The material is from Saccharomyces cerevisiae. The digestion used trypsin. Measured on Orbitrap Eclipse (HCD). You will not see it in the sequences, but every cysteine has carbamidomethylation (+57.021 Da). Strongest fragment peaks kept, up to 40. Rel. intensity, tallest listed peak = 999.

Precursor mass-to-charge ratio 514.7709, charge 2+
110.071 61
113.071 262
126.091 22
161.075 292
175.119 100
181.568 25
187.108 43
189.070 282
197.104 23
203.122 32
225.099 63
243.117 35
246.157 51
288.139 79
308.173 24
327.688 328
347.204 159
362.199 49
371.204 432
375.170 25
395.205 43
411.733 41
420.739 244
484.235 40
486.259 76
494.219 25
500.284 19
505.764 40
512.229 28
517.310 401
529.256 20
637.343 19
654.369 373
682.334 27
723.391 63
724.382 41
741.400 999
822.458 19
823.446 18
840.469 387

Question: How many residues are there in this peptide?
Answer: The peptide is 9 residues long.

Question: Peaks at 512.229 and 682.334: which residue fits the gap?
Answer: The peaks are 170.105 apart, matching lysine (K) with acetylation with residue mass 170.106.

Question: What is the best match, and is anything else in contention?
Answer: GMVSHK(ac)TAR (99%)

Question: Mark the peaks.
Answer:
imm. H	110.071
imm. K(ac)-NH3	126.091
a2	161.075
y1	175.119
int VS	187.108
b2	189.070
int SH-CO	197.104
int SH	225.099
y2	246.157
b3	288.139
int HK(ac)	308.173
y5²⁺	327.688
y3	347.204
y6-H2O²⁺	362.199
y6²⁺	371.204
b4	375.170
int SHK(ac)	395.205
y7-H2O²⁺	411.733
y7²⁺	420.739
a5	484.235
y8²⁺	486.259
b5-H2O	494.219
y4-NH3	500.284
prec-H2O²⁺	505.764
b5	512.229
y4	517.310
y5-NH3	637.343
y5	654.369
b6	682.334
y6-H2O	723.391
y6	741.400
y7-H2O	822.458
y7-NH3	823.446
y7	840.469

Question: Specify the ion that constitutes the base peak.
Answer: Assignment for m/z 741.400: y6, i.e. the last 6 residues (SHKTAR), charge 1+.

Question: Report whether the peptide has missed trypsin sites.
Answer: No missed sites.